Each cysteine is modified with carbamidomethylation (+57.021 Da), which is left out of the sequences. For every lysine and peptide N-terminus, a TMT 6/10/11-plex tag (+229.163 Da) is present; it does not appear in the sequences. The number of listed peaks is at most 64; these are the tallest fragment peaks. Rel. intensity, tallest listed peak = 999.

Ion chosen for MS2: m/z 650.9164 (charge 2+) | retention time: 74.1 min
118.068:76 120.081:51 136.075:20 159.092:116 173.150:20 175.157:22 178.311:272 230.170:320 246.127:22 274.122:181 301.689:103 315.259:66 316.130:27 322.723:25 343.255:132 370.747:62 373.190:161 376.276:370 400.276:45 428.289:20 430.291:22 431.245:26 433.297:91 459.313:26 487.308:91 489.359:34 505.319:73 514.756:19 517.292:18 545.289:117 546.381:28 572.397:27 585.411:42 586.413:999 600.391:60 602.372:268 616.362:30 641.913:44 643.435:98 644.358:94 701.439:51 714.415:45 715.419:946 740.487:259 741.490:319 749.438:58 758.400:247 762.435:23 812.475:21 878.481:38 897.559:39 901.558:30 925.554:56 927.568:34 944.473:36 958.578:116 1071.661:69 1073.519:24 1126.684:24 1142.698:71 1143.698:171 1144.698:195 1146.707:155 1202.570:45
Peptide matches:
1) LGSLDPIK (confidence 0.99)
Chemical formula: C54[13C]8H107N11[15N]2O16; Error: +1.1 ppm; Order not shown by the fragments: none
Peak labels:
586.413 → y3
715.419 → b5
376.276 → y1
230.170 → cleaved tag
343.255 → b1
958.578 → y7
487.308 → b3
315.259 → a1
600.391 → b4
925.554 → b7
701.439 → y4
400.276 → b2
641.913 → precursor-H2O++
897.559 → a7
489.359 → y2
901.558 → y6
572.397 → a4
459.313 → a3
812.475 → b6
Another precursor seems to contribute: SGGNVNWEEFPEK, charge 3, m/z 651.01; its peaks: b3 431.245, y2 505.319, b4 545.289, y3 602.372, b5 644.358, y4 749.438, b6 758.400, y5 878.481, b7 944.473, b8 1073.519, b9 1202.570

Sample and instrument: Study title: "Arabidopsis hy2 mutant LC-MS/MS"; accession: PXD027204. Biological source: Arabidopsis thaliana. Sample conditions: strain: Col-4; material: seedlings; genotype: wild type; medium: half-strength Murashige and Skoog, 1% sucrose, agar; fraction: 5. The digesting enzyme was trypsin. Instrument: Orbitrap Fusion Lumos (fragmentation by HCD).